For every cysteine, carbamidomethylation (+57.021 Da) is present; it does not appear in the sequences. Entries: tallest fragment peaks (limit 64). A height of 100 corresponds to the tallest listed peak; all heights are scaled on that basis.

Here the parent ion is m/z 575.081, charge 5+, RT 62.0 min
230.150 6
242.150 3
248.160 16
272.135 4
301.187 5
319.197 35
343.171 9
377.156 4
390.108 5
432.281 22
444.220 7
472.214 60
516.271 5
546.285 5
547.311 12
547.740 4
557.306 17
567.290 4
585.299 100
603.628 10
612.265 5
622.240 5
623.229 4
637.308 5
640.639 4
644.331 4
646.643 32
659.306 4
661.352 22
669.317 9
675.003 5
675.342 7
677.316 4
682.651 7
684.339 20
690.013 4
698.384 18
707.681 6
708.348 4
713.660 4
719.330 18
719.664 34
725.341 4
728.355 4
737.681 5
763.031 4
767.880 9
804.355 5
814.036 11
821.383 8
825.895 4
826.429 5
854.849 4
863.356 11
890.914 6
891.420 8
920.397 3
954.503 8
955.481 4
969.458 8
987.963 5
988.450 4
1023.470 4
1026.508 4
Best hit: RDAELIQAGHMDSRLDELCNDIATK
P(correct): 0.99
Modified residues: only the fixed ones | Elemental formula: C117H195N37O43S2 | Calculated monoisotopic mass: 2870.3651 Da | Explained intensity: 76% | Bond coverage: 18 of 24 | From protein: Bromodomain-containing protein 8 (BRD8, Q9H0E9) | Residues: 124-148 | Measured neutral mass: 2870.369 Da
Ion assignments: 585.299 b5; 472.214 b4; 319.197 y3; 646.643 b17^3; 432.281 y4; 661.352 y6; 684.339 b18^3; 698.384 b6; 557.306 a5; 248.160 y2; 547.311 y5; 814.036 b21^3; 603.628 b16^3; 343.171 b3; 669.317 b12^2; 767.880 y13^2; 821.383 y7; 891.420 y15^2 13C; 954.503 b9; 969.458 b17^2; 444.220 a4; 682.651 y18^3; 890.914 y15^2; 230.150 y2-18; 637.308 y11-18^2; 546.285 b10^2; 804.355 y7-17; 301.187 y3-18; 737.681 b19^3; 390.108 int. CND; 987.963 y17^2; 763.031 y20^3; 1023.470 y18^2; 567.290 b5-18; 644.331 y6-17; 725.341 y19^3; 272.135 b2; 242.150 int. IQ

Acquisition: The sample comes from Homo sapiens. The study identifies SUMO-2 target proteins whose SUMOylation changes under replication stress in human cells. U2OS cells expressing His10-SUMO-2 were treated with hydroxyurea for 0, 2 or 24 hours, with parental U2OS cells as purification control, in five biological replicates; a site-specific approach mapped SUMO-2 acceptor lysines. Sample details: strain: U2OS; treatment: hydroxyurea; time: 2 h; extract: His10-SUMO-2 conjugate purification (denaturing). Proteins were cut into peptides with trypsin. Precursor fragmentation: HCD.